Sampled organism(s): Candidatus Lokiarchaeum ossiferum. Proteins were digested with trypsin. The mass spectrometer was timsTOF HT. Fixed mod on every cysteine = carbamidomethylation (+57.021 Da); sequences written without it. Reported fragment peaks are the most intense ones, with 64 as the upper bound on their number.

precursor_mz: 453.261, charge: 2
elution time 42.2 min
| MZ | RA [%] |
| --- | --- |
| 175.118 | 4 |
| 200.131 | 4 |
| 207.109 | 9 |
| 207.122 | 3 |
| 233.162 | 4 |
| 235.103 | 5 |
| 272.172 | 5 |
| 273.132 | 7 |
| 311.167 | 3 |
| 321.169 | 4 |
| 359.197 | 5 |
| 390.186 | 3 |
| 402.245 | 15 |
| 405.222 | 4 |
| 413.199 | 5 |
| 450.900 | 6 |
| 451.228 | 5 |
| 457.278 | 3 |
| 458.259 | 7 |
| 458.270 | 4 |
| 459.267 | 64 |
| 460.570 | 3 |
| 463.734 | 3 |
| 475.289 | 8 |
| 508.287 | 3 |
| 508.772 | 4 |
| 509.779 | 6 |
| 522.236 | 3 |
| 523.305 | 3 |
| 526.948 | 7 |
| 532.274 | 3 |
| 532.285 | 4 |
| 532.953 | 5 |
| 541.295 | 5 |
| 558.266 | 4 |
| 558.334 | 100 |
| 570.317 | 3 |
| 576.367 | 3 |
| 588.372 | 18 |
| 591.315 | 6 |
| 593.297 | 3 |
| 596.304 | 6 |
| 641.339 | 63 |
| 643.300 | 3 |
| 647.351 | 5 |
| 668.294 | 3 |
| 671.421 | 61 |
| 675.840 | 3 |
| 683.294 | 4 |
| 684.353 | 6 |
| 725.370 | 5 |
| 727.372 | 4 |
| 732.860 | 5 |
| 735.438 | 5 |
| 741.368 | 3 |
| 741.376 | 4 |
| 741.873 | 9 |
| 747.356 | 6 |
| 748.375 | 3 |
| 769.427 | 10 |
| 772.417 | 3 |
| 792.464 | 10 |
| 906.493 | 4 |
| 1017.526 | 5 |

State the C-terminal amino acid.
Residue: arginine (R).

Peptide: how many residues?
Number of residues: 9.

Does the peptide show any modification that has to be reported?
None.

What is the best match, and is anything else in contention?
SFIVGLGGR (near certain)

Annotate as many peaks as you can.
y1 175.118
y4 402.245
y5 459.267
y6 558.334
y7 671.421

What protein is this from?
Ketoisovalerate oxidoreductase subunit VorA (NEF87_002289, A0ABY6HU73), residues 363 to 371.

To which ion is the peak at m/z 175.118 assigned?
It is y1 at m/z 175.118: the last residue (R), charge 1+.